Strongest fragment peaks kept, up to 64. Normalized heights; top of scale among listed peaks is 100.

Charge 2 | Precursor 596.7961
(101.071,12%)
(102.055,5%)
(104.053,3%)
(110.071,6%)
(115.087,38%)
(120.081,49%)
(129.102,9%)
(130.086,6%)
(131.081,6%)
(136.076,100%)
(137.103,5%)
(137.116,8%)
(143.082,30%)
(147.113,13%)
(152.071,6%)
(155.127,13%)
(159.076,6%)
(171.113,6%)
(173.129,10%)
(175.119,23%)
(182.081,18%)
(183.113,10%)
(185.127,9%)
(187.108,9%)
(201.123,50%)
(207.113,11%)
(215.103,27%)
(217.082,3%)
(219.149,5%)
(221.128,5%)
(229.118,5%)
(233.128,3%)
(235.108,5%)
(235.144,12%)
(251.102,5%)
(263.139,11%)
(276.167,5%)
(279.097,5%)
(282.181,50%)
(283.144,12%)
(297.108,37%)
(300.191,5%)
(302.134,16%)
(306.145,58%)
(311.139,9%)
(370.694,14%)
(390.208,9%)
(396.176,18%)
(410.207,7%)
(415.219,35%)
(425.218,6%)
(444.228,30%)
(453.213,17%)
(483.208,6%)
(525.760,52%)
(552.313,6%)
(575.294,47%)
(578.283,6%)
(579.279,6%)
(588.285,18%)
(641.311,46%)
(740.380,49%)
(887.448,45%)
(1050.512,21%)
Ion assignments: 175.119 [y1], 276.167 [y2], 390.208 [y3], 641.311 [y5], 740.380 [y6], 370.694 [y6^2], 887.448 [y7], 444.228 [y7^2], 1050.512 [y8], 525.760 [y8^2], 143.082 [b1], 306.145 [b2], 453.213 [b3], 115.087 [a1], 425.218 [a3], 588.285 [precursor-NH3^2], 283.144 [int(YF-CO)], 311.139 [int(YF)], 410.207 [int(YFV)], 110.071 [immonium H], 120.081 [immonium F], 136.076 [immonium Y]
Candidate peptides:
- (+43.01)-VYFVNHNTR, 99%
Modified residues: carbamylation on the N-terminus
Theoretical neutral mass: 1191.5785 Da
Share of listed intensity explained: 55%
Bonds covered: 7 of 8
From protein: E3 ubiquitin-protein ligase Itchy homolog (ITCH, Q96J02)
Residues: 454-462
Order not shown by the fragments: N5-H6

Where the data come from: This sample is of Homo sapiens origin. Sample conditions: material: cells; strain: 143B.TK- and its rho0 derivative (mixed); method: SILAC labelling, Q Exactive; silac mix: rho0 cells versus parental 143B.TK- cells. Peptides were generated by digestion with trypsin. Fragmentation was carried out by HCD.